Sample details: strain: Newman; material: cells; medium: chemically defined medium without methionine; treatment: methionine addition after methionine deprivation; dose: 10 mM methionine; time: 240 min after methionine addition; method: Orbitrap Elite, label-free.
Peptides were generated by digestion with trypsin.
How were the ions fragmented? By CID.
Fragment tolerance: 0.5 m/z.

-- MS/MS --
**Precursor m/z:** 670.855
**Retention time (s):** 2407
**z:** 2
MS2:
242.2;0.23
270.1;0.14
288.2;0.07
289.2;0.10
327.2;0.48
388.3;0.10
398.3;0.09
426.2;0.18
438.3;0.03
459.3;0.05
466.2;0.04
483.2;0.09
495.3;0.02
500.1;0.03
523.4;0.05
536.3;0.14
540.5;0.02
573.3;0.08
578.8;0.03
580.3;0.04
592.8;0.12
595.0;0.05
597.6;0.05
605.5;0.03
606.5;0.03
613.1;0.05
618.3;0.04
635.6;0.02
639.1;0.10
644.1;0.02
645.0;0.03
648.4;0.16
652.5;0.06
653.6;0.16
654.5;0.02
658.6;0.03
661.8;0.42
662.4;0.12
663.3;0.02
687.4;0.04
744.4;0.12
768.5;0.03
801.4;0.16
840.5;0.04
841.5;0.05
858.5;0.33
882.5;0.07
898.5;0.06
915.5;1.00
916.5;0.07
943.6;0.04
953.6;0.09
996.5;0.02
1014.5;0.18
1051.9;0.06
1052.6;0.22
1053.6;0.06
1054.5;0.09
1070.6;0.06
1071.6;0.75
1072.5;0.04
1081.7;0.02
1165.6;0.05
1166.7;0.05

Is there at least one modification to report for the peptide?
Yes (carbamidomethylation on the N-terminus).

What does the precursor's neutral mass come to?
It is 1339.695 Da, since (m/z − 1.00728) × 2 gives that value.

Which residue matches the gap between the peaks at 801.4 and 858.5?
Measured gap 57.1 versus residue mass 57.0: a match to glycine (G).

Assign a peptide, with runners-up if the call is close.
  (+57.02)-VIGVGGGGNNAVNR [good, 85%]

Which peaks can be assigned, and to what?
{"y2": 289.2, "y3": 388.3, "y4": 459.3, "y5": 573.3, "y6": 687.4, "y7": 744.4, "y8": 801.4, "y9": 858.5, "y10": 915.5, "y11": 1014.5, "y12": 1071.6, "y12 2+": 536.3, "y13 2+": 592.8, "b2": 270.1, "b3": 327.2, "b4": 426.2, "b5": 483.2, "b6": 540.5, "b9": 768.5, "b10": 882.5, "b11": 953.6, "b12": 1052.6, "y9-H2O": 840.5, "y9-NH3": 841.5, "y10-NH3": 898.5, "y11-H2O": 996.5, "y12-NH3": 1054.5, "a2": 242.2, "a4": 398.3, "precursor-H2O 2+": 661.8, "y10 iso1": 916.5, "y12 iso1": 1072.5}

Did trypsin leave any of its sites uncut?
None were missed.

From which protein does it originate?
Cell division protein FtsZ (ftsZ, P0A031), residues 16 to 29 (shared; other genes: 1).

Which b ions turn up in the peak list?
b2, b3, b4, b5, b6, b9, b10, b11 and b12.